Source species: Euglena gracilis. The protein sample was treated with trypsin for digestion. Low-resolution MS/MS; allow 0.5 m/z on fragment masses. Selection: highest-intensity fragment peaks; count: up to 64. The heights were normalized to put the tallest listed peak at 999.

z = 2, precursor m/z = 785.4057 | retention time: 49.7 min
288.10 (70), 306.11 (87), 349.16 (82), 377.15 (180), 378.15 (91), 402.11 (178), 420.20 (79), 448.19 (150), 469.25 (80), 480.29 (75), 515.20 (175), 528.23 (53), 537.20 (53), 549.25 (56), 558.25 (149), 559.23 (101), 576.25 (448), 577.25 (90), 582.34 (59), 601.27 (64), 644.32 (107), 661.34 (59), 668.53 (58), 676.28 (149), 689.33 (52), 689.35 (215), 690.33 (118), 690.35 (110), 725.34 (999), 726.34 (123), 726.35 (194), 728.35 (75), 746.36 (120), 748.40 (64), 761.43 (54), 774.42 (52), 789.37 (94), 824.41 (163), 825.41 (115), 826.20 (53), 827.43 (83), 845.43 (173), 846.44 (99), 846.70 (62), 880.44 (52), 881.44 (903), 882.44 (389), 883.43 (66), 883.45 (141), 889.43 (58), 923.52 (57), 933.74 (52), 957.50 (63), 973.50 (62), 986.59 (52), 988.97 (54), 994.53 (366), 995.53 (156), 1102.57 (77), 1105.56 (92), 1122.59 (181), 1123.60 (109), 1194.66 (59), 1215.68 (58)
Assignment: ASFAAQIGVPIIMHD (prob. 99%)
Mods: none; Elemental formula: C71H112N18O20S; Calculated monoisotopic mass: 1568.8021 Da; Precursor error: -3.3 ppm; Bond coverage: 9 of 14; Precursor neutral mass: 1568.797 Da; Order not fixed by the main ion series: A1-F3, P10-I11, M13-D15
Ion assignments: b3-H2O = 288.10 | b3 = 306.11 | a4 = 349.16 | b4 = 377.15 | y3 = 402.11 | a5 = 420.20 | b5 = 448.19 | y4 = 515.20 | b6-H2O = 558.25 | b6 = 576.25 | b6 isotope = 577.25 | a7 = 661.34 | b7 = 689.35 | b7 isotope = 690.33 | y6 = 725.34 | y6 isotope = 726.34 | b8-H2O = 728.35 | b8 = 746.36 | y7 = 824.41 | b9-H2O = 827.43 | b9 = 845.43 | b9 isotope = 846.44 | y8 = 881.44 | y8 isotope = 882.44 | y9 = 994.53 | y9 isotope = 995.53 | y10-NH3 = 1105.56 | y10 = 1122.59 | y10 isotope = 1123.60